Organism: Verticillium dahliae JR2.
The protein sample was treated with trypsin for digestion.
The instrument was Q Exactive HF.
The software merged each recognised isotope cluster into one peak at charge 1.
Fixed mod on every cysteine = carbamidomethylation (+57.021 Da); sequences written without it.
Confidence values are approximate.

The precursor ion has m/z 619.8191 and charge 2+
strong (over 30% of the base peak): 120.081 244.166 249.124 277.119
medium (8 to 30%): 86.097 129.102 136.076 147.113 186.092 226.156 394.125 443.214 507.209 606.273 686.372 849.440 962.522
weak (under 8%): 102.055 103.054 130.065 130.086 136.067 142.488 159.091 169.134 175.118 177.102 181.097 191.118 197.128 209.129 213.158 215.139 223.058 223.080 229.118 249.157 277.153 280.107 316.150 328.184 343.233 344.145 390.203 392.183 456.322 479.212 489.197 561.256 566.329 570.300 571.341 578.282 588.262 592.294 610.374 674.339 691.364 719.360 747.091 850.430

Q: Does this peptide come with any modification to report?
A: No, nothing to report.

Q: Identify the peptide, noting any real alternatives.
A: FELYDDLVPK 99%

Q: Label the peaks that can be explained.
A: 147.11 is y1, 244.17 is y2, 343.23 is y3, 456.32 is y4, 571.34 is y5, 686.37 is y6, 849.44 is y7, 962.52 is y8, 277.12 is b2, 390.20 is b3, 129.10 is y1-H2O, 130.09 is y1-NH3, 226.16 is y2-H2O, 249.12 is a2, 169.13 is internal-VP-CO, 197.13 is internal-VP, 229.12 is internal-DL, 277.15 is internal-LY, 328.18 is internal-DLV, 344.15 is internal-DDL, 392.18 is internal-LYD, 394.13 is internal-YDD, 443.21 is internal-DDLV, 507.21 is internal-LYDD, 86.10 is immonium L/I, 102.06 is immonium E, 120.08 is immonium F, 136.08 is immonium Y

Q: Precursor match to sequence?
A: The error is +0.5 ppm, given a calculated m/z of 619.8188.

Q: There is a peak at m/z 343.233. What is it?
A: The signal at m/z 343.233 corresponds to y3, namely the last 3 residues (VPK), charge 1+.